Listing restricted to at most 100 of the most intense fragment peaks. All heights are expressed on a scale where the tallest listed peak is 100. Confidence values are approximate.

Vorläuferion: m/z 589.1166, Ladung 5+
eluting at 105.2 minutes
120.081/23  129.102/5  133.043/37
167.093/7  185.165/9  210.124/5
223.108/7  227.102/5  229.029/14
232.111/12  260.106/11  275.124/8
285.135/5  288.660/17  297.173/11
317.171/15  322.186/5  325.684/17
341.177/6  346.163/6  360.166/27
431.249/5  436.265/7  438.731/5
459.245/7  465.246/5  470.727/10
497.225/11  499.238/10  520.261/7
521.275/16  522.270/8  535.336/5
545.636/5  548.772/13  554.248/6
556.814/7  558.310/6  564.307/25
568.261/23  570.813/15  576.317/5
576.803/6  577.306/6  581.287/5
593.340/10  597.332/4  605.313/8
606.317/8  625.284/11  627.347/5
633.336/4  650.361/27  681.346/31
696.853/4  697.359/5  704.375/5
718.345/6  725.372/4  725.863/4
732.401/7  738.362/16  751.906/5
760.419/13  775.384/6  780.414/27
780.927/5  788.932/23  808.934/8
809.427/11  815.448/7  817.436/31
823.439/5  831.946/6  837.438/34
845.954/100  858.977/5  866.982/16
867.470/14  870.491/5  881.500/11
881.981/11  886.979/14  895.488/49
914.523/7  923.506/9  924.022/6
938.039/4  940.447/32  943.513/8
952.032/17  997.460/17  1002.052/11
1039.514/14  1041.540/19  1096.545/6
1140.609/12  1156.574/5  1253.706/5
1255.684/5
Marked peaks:
223.108 → y2 +FG
360.166 → y3 +H
497.225 → y4 +H
568.261 → y5 +A
681.346 → y6 +L
341.177 → y6^2+
780.414 → y7 +V
940.447 → y8 +C(cam)
470.727 → y8^2+
1039.514 → y9 +V
520.261 → y9^2+
576.803 → y10^2+ +L
436.265 → b3 +KLH(cam)
535.336 → b4 +V
650.361 → b5 +D
325.684 → b5^2+
438.731 → b7^2+ +PE
760.419 → b12^2+
788.932 → b13^2+ +G
845.954 → b14^2+ +N
564.307 → b14^3+
895.488 → b15^2+ +V
597.332 → b15^3+
952.032 → b16^2+ +L
210.124 → b3-NH3^2+
633.336 → b5-NH3
317.171 → b5-NH3^2+
751.906 → b12-NH3^2+
837.438 → b14-NH3^2+
886.979 → b15-NH3^2+
943.513 → b16-NH3^2+
227.102 → int PE
232.111 → int VC(cam)-CO
260.106 → int VC(cam)
275.124 → int HH
285.135 → int HF
322.186 → int LAH
346.163 → int AHH
459.245 → int LAHH
522.270 → int LH(cam)VD
120.081 → F immonium
133.043 → C(cam) immonium
577.306 → y10^2+ 13C
Shortlist:
- KLH(cam)VDPENFRLLGNVLVC(cam)VLAHHFG 50%
- (cam)-KLHVDPENFRLLGNVLVC(cam)VLAHHFG 20%
- other 30%
Observed mass: 2940.547 Da

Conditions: The biological source of the sample is Homo sapiens. Conditions of this sample: material: frontal cortex; clinical group: Alzheimer's disease. The digestion used Lys-N. The peptide ions were fragmented by HCD; the mass spectrometer was Orbitrap Eclipse.